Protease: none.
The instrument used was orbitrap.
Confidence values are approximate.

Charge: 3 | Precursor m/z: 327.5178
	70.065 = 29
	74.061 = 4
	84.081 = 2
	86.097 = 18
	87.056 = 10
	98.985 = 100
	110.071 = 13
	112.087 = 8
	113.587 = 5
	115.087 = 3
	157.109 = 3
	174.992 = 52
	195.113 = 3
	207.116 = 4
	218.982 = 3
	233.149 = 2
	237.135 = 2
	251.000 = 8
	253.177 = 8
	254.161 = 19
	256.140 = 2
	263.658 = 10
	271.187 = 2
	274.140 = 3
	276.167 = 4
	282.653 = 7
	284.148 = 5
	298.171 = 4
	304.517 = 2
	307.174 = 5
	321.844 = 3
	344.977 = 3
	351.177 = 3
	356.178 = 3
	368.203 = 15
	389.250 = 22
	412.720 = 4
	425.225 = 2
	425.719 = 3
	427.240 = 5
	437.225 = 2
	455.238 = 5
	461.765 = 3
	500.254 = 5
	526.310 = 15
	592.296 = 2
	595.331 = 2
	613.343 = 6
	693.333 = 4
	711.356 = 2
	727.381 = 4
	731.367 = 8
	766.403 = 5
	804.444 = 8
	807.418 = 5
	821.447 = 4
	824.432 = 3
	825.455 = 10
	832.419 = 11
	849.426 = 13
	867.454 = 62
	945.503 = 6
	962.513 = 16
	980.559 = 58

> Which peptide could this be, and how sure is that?
#1 RPNSHRTL, confident, 99%

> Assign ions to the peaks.
* 70.065 = imm. P
* 389.250 = y3
* 254.161 = b2
* 86.097 = imm. L/I
* 526.310 = y4
* 368.203 = b3
* 110.071 = imm. H
* 832.419 = b7-NH3
* 263.658 = y4^2
* 87.056 = imm. N
* 731.367 = b6-NH3
* 112.087 = imm. R-NH3
* 613.343 = y5
* 307.174 = y5^2
* 427.240 = a4
* 455.238 = b4
* 74.061 = imm. T
* 727.381 = y6
* 298.171 = y5-H2O^2
* 412.720 = y7^2
* 321.844 = prec-NH3^3
* 351.177 = b3-NH3
* 824.432 = y7
* 595.331 = y5-H2O
* 437.225 = b4-H2O
* 233.149 = y2
* 592.296 = b5
* 237.135 = b2-NH3
* 425.225 = b7^2

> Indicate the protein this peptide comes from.
RNA polymerase II-associated factor 1 homolog (PAF1, Q8N7H5), residues 16 to 23.

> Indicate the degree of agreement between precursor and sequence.
A theoretical m/z of 327.5177 puts the error at +0.4 ppm.